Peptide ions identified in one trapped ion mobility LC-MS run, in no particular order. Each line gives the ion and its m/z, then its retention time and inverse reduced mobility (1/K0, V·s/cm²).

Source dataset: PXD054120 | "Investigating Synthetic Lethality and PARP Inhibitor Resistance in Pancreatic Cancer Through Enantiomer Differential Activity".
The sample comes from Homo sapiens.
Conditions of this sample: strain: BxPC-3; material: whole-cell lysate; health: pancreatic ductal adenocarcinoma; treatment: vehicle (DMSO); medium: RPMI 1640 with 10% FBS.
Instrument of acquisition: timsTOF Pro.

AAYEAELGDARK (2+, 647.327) RT 18.5 min; 1/K0 = 0.957
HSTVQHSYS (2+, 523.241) RT 9.6 min; 1/K0 = 0.833
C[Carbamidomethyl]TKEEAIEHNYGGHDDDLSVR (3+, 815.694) RT 20.6 min; 1/K0 = 0.941
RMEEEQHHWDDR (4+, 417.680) RT 12.7 min; 1/K0 = 0.728
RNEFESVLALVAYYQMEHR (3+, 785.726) RT 51.2 min; 1/K0 = 1.055
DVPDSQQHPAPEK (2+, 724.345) RT 13.8 min; 1/K0 = 0.957
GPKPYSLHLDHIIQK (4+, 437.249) RT 26.5 min; 1/K0 = 0.792
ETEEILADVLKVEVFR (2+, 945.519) RT 52.8 min; 1/K0 = 1.215
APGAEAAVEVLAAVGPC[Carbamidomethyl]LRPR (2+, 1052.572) RT 46.6 min; 1/K0 = 1.337
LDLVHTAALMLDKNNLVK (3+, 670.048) RT 47.5 min; 1/K0 = 0.955
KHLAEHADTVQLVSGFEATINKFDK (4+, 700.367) RT 40.1 min; 1/K0 = 0.992
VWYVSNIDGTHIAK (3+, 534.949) RT 32.7 min; 1/K0 = 0.853
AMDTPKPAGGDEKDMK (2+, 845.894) RT 15.1 min; 1/K0 = 1.051
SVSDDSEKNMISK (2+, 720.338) RT 17.0 min; 1/K0 = 0.979
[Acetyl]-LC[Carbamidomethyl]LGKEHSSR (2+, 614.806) RT 11.6 min; 1/K0 = 0.925
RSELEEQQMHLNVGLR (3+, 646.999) RT 28.5 min; 1/K0 = 0.895
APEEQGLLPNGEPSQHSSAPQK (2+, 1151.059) RT 22.7 min; 1/K0 = 1.190
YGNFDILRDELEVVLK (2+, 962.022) RT 56.3 min; 1/K0 = 1.211
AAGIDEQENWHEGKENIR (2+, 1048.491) RT 21.1 min; 1/K0 = 1.141
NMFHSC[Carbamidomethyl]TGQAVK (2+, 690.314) RT 16.6 min; 1/K0 = 0.970
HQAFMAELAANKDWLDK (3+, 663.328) RT 36.9 min; 1/K0 = 0.951
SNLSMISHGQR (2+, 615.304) RT 16.9 min; 1/K0 = 0.938
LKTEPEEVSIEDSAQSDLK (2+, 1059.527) RT 29.2 min; 1/K0 = 1.191
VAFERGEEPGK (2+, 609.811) RT 15.8 min; 1/K0 = 0.921
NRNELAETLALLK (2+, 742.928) RT 40.7 min; 1/K0 = 1.039
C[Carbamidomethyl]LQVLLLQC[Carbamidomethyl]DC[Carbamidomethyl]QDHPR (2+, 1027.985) RT 35.7 min; 1/K0 = 1.241
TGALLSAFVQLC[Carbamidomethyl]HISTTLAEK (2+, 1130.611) RT 54.4 min; 1/K0 = 1.359
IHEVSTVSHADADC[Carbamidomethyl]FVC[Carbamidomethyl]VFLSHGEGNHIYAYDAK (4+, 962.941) RT 40.1 min; 1/K0 = 1.097
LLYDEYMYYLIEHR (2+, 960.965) RT 50.2 min; 1/K0 = 1.223
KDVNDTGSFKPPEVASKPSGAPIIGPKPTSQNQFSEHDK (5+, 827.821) RT 27.3 min; 1/K0 = 1.098
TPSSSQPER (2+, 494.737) RT 10.2 min; 1/K0 = 0.819
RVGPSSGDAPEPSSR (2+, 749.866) RT 14.2 min; 1/K0 = 0.976
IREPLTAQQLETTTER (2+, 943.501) RT 27.6 min; 1/K0 = 1.136
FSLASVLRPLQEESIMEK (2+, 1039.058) RT 49.9 min; 1/K0 = 1.237
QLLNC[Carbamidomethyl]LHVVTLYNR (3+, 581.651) RT 38.7 min; 1/K0 = 0.875
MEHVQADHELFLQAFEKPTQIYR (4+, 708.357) RT 38.3 min; 1/K0 = 0.963
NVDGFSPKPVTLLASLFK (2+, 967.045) RT 54.1 min; 1/K0 = 1.185
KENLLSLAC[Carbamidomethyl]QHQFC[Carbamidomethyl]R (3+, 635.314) RT 29.5 min; 1/K0 = 0.846
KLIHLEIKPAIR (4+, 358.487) RT 25.3 min; 1/K0 = 0.748
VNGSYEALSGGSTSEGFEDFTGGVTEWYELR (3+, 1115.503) RT 58.7 min; 1/K0 = 1.060
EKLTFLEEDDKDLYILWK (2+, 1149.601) RT 47.3 min; 1/K0 = 1.256
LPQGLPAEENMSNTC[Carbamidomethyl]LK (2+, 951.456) RT 33.3 min; 1/K0 = 1.120
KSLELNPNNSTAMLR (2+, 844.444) RT 28.3 min; 1/K0 = 1.076
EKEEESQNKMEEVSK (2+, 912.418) RT 12.6 min; 1/K0 = 1.076
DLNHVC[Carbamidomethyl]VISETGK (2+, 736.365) RT 25.5 min; 1/K0 = 1.000
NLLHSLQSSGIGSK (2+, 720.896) RT 28.5 min; 1/K0 = 1.011
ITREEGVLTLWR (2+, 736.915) RT 36.1 min; 1/K0 = 1.010
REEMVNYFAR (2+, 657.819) RT 26.1 min; 1/K0 = 0.945
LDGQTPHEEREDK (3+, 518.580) RT 8.0 min; 1/K0 = 0.747
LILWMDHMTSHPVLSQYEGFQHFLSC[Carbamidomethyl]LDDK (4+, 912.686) RT 53.3 min; 1/K0 = 1.132
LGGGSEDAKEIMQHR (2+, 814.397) RT 19.6 min; 1/K0 = 1.072
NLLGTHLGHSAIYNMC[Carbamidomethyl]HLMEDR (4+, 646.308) RT 37.8 min; 1/K0 = 0.924
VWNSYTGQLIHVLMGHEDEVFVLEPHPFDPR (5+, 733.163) RT 55.6 min; 1/K0 = 0.991